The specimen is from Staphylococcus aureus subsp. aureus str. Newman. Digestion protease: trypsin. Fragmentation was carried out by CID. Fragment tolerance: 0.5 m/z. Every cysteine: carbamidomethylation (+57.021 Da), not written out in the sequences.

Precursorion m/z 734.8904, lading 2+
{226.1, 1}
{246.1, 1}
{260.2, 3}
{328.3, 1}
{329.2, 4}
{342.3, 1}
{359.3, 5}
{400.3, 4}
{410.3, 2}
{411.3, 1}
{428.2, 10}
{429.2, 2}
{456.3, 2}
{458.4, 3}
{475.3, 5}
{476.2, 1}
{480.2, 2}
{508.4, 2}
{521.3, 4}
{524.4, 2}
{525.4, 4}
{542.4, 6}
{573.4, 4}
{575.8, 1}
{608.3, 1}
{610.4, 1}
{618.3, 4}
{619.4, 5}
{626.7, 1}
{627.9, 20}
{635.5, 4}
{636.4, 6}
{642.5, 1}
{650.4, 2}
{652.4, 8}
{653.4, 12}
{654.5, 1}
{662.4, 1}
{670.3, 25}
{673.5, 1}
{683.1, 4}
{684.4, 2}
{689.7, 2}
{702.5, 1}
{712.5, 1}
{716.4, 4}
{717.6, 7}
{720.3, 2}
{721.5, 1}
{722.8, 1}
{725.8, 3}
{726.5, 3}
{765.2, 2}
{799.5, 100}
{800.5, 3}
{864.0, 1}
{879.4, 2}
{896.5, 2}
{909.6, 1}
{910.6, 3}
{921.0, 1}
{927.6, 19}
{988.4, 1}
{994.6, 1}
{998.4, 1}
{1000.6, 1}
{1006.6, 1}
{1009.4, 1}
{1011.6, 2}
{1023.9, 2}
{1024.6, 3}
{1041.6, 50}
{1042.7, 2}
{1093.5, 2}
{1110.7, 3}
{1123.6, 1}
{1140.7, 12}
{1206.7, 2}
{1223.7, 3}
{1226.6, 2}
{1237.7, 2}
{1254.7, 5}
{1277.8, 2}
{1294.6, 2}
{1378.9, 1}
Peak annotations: 359.3 (y3); 458.4 (y4); 573.4 (y5); 799.5 (y7); 927.6 (y8); 1041.6 (y9); 521.3 (y9^2); 1140.7 (y10); 1254.7 (y11); 627.9 (y11^2); 329.2 (b3); 428.2 (b4); 542.4 (b5); 670.3 (b6); 896.5 (b8); 1011.6 (b9); 1110.7 (b10); 1223.7 (b11); 1294.6 (b12); 910.6 (y8-NH3); 1024.6 (y9-NH3); 410.3 (b4-H2O); 525.4 (b5-NH3); 652.4 (b6-H2O); 653.4 (b6-NH3); 879.4 (b8-NH3); 1206.7 (b11-NH3); 429.2 (b4 isotope); 654.5 (b6-NH3 isotope); 800.5 (y7 isotope); 1042.7 (y9 isotope)
Match: TLNVNQPEDVLAR (99%)
Molecular formula: C62H105N19O22; Monoisotopic mass: 1467.7682 Da; Intensity explained: 74%; Bonds covered: 10 of 12